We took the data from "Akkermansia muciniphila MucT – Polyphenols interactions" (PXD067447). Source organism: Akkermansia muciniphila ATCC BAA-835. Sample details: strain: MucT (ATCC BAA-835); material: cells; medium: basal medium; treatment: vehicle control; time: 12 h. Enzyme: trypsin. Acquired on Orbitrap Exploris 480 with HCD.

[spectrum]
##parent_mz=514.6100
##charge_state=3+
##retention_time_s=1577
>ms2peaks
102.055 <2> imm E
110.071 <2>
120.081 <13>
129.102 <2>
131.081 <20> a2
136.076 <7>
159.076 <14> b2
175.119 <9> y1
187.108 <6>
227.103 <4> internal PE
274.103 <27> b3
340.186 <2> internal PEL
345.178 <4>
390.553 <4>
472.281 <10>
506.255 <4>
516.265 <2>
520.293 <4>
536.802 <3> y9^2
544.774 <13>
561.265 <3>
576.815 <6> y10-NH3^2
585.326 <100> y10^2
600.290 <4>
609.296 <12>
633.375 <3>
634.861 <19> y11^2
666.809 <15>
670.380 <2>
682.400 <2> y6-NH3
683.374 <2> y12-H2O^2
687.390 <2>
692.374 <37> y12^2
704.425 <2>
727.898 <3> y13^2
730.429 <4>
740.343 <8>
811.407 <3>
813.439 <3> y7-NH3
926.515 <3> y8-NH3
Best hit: SADVPELMARPSLR
Certainty: 99%
Competing matches: none found
Share of listed intensity explained: 66%
Bonds covered: 6 of 13
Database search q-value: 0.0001
Protein's organism: Akkermansia muciniphila
Precursor neutral mass: 1540.808 Da
Residues whose order the peaks leave open: E6-L13